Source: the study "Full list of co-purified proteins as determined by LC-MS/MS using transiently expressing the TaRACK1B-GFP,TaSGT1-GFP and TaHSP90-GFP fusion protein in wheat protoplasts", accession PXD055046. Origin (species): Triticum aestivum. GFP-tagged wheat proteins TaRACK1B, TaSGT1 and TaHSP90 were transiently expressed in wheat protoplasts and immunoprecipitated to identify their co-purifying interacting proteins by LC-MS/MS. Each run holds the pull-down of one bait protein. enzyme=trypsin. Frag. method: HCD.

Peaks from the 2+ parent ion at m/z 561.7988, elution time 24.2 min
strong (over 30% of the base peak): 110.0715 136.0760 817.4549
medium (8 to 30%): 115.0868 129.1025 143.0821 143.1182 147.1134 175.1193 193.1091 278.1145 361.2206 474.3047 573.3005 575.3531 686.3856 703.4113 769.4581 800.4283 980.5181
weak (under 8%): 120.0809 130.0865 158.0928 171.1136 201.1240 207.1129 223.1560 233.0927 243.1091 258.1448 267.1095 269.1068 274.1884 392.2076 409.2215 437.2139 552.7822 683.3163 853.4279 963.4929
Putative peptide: GLEHIPDSVR 99%
Mods: none
Formula: C48H79N15O16
Monoisotopic mass: 1121.5829 Da
Error: +0.1 ppm
Share of listed intensity explained: 28%
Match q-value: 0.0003
Measured neutral mass: 1121.583 Da
Peak identities: 110.0715 = imm. H, 143.1182 = a2, 158.0928 = y1-NH3, 171.1136 = b2, 175.1193 = y1, 274.1884 = y2, 361.2206 = y3, 409.2215 = a4, 437.2139 = b4, 573.3005 = y5, 686.3856 = y6